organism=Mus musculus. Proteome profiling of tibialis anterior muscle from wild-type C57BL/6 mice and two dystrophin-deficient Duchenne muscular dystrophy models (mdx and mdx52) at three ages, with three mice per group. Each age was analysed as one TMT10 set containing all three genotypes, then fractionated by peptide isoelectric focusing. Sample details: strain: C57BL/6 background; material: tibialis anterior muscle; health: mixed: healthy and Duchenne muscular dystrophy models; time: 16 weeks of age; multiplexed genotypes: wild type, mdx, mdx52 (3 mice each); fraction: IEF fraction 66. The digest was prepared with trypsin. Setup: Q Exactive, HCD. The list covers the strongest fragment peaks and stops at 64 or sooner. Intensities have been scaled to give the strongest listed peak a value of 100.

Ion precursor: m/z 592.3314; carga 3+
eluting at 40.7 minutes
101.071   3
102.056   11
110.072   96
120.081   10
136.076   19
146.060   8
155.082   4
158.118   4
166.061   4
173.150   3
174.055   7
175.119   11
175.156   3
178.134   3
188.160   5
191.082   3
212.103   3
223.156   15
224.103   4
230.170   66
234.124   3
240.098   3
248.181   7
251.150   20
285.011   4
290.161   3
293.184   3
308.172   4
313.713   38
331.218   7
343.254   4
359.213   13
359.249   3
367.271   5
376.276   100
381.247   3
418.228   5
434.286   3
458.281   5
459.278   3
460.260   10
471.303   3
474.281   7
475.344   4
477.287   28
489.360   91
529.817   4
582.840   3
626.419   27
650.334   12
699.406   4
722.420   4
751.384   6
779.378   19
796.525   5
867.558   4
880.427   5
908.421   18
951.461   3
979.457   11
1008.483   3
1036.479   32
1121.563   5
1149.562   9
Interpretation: [TMT6plex]-ETW[Trp->Kynurenin]EEAGLHLK[TMT6plex]
How sure: 90%
Elemental formula: C74[13C]8H129N17[15N]2O24
Mass error: +3.2 ppm
Bonds covered: 10 of 10
Protein: Nucleotide triphosphate diphosphatase NUDT15 (Nudt15, Q8BG93)
Protein's organism: Mus musculus
Observed mass: 1773.972 Da
Order taken from the database: none
Fragment annotation:
mz,ion
376.276,y1
489.360,y2
626.419,y3
313.713,y3²⁺
796.525,y5
867.558,y6
434.286,y6²⁺
359.213,b1
460.260,b2
650.334,b3
779.378,b4
908.421,b5
979.457,b6
1036.479,b7
1149.562,b8
359.249,y1-NH3
331.218,a1
751.384,a4
880.427,a5
951.461,a6
1008.483,a7
1121.563,a8
223.156,LH-CO internal
251.150,LH internal
308.172,GLH internal
102.056,imm E
110.072,imm H
230.170,cleaved tag